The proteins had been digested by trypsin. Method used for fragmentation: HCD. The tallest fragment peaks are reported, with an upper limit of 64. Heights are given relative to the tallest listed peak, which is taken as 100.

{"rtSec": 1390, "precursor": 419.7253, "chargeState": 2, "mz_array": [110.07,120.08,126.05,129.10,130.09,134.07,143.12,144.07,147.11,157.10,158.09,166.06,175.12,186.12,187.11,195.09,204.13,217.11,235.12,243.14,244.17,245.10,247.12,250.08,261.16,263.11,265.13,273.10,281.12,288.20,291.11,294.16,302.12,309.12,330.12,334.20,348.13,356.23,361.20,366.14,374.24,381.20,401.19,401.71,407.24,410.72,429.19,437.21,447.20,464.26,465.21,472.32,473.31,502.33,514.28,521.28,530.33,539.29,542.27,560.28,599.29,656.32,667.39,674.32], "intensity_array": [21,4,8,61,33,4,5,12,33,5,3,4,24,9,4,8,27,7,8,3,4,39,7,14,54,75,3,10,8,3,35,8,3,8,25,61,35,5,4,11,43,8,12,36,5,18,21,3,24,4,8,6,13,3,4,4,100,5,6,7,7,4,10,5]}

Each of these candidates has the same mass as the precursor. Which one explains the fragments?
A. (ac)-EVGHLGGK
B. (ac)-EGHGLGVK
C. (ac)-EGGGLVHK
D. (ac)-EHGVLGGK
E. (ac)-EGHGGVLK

Option D: (ac)-EHGVLGGK. The b and y ion matches total 7 for A, 5 for B, 3 for C, 11 for D and 5 for E.

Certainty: 99%
Peak annotations: 110.07 [immonium H] | 129.10 [y1-H2O] | 130.09 [y1-NH3] | 144.07 [a1] | 147.11 [y1] | 157.10 [int GV] | 186.12 [y2-H2O] | 187.11 [y2-NH3] | 195.09 [int HG] | 204.13 [y2] | 243.14 [y3-H2O] | 261.16 [y3] | 281.12 [a2] | 291.11 [b2-H2O] | 294.16 [int HGV] | 309.12 [b2] | 334.20 [y7++] | 348.13 [b3-H2O] | 356.23 [y4-H2O] | 366.14 [b3] | 374.24 [y4] | 407.24 [int HGVL] | 410.72 [prec-H2O++] | 437.21 [a4] | 447.20 [b4-H2O] | 465.21 [b4] | 473.31 [y5] | 530.33 [y6] | 560.28 [b5-H2O] | 667.39 [y7] | 674.32 [b7-H2O]